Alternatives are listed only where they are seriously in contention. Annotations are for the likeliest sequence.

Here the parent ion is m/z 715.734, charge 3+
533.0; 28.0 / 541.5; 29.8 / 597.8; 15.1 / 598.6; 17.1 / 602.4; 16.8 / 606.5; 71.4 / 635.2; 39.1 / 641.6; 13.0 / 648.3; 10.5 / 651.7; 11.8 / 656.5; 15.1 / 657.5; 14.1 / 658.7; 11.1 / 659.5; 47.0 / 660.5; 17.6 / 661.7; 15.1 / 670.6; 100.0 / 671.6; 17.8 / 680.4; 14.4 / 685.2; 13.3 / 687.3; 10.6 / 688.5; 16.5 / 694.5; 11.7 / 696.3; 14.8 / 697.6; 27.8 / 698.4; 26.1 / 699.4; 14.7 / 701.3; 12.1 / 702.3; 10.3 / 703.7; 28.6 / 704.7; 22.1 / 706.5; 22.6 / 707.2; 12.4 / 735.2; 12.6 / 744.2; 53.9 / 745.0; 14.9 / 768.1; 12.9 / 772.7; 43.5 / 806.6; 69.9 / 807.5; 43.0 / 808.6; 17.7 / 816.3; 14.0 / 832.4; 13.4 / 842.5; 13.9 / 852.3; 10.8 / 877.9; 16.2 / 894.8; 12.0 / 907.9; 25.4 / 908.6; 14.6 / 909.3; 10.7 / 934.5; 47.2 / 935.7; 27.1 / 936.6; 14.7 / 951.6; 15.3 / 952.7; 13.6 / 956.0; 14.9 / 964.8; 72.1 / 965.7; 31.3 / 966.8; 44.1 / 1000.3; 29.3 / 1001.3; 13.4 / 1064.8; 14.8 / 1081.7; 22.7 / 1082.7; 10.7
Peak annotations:
- y_6, 602.4
- y_7, 659.5
- y_8, 806.6
- y_10, 934.5
- y_11, 1081.7
- y_11++, 541.5
- y_19++, 966.8
- b_6, 694.5
- b_9, 951.6
- b_10++, 533.0
- b_11++, 606.5
- b_12++, 635.2
- b_13++, 670.6
- b_14++, 744.2
- b_15++, 772.7
- b_19++, 964.8
- b_20++, 1000.3
- y_7 isotope, 660.5
- y_10 isotope, 935.7
- y_11 isotope, 1082.7
Leading candidate: NVIRPNISGIM[+15.9949]GAFGSALIAK [99%]
PTMs: oxidation on M11
Elemental formula: C95H161N27O27S
Calculated monoisotopic mass: 2144.1776 Da
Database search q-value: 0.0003
Measured neutral mass: 2144.180 Da

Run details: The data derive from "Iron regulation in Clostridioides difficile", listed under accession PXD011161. organism=Clostridioides difficile 050-P50-2011. Conditions of this sample: material: cells (cytoplasmic proteome); genotype: wild type; treatment: low iron; dose: 0.2 µM iron; time: exponential growth phase; medium: Clostridium difficile minimal medium (CDMM). Protease: trypsin. Fragmentation: CID; instrument: LTQ Orbitrap Elite. Fragments were measured at unit resolution, so match them within 0.5 m/z.